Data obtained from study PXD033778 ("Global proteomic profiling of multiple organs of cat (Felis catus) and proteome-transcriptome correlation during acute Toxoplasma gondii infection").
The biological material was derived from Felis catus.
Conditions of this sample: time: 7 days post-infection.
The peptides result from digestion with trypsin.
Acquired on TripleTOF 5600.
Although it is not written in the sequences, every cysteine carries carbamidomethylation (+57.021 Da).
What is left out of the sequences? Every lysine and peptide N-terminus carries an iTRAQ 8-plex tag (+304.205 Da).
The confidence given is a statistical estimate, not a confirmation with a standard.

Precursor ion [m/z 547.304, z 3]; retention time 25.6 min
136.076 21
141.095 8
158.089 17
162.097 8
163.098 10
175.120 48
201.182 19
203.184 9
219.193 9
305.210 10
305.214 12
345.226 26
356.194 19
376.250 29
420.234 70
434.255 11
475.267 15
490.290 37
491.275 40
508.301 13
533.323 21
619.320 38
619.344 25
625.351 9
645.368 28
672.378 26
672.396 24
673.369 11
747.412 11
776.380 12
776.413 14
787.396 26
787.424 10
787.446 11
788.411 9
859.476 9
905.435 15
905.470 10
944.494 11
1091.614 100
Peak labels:
m/z 175.120: y1 +R
m/z 475.267: y5
m/z 645.368: y7 +GL
m/z 376.250: b1 +A
m/z 490.290: b2 +N
m/z 625.351: a3
m/z 136.076: immonium Y
m/z 305.214: intact tag
Match: ANYQTIGLSAAAR
Est. probability: 0.90
Elemental formula: C64[13C]7H118N21[15N]O22
Bonds covered: 5 of 12
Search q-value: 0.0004
From protein: Alkaline phosphatase (ALPI, A0ABI7ZB19)
Residues whose order the peaks leave open: Y3-I6, G7-L8, S9-A12